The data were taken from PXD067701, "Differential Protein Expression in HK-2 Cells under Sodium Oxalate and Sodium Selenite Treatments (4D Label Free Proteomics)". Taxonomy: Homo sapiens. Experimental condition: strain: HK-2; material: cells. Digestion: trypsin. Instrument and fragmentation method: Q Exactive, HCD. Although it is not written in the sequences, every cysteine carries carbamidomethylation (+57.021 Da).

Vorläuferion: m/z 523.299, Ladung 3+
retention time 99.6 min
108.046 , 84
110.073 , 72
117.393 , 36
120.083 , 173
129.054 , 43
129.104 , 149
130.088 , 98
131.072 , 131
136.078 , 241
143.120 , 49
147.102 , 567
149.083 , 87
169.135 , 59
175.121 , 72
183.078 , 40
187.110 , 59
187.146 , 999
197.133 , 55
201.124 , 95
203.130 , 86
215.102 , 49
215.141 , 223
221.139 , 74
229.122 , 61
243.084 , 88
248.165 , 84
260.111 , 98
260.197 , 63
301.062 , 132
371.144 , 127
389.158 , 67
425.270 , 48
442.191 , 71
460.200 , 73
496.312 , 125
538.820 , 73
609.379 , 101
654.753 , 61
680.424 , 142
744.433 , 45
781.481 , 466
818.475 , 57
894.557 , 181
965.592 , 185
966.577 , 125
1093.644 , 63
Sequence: TIEMQAITALAHLR
Conf.: 99%
Modifications: none
Molecular formula: C68H118N20O20S
Share of listed intensity explained: 44%
Bond coverage: 9 of 13
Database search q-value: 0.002
From protein: GTP-binding protein 4 (GTPBP4, Q9BZE4)
Location: 235-248
Organism: Homo sapiens
Precursor neutral mass: 1566.875 Da
Cleavage: one end was not made by the enzyme
Order not shown by the fragments: T1-I2, E3-M4, L10-A11, H12-L13
Ion assignments:
187.15  a2
781.48  y7
215.14  b2
965.59  y9
894.56  y8
680.42  y6
609.38  y5
538.82  y10-NH3++
110.07  imm H
175.12  y1
1093.64  y10
197.13  b2-H2O
425.27  y3